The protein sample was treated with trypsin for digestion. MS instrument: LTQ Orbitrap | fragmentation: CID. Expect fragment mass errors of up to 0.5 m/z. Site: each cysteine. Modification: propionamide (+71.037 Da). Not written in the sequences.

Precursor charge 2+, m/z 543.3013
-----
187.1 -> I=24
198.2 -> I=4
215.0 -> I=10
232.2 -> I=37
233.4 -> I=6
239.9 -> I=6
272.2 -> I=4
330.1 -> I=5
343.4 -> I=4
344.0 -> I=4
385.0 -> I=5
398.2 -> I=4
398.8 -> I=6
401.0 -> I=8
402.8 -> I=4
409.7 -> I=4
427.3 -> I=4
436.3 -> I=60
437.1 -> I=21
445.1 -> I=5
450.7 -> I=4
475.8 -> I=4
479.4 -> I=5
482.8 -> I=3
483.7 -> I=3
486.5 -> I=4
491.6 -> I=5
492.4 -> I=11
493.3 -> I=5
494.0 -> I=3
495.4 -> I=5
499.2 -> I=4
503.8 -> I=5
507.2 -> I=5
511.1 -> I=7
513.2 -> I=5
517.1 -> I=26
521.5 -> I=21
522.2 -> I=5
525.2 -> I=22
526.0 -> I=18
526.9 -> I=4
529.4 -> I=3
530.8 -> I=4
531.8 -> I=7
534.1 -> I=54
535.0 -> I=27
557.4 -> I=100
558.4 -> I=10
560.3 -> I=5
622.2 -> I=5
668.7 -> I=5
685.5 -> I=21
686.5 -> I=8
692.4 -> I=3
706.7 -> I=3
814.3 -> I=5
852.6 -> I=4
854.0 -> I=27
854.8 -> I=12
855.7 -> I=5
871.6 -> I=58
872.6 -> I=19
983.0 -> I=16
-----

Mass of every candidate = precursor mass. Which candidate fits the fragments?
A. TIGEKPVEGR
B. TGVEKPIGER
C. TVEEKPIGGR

Candidate A: TIGEKPVEGR. Tally of matched b and y ions: 14 for A, 1 for B and 7 for C.

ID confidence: 99%
Ions assigned:
187.1: a2
215.0: b2
232.2: y2
272.2: b3
436.3: y8^2
529.4: b5
534.1: prec-H2O^2
557.4: y5
558.4: y5+i
685.5: y6
686.5: y6+i
871.6: y8
872.6: y8+i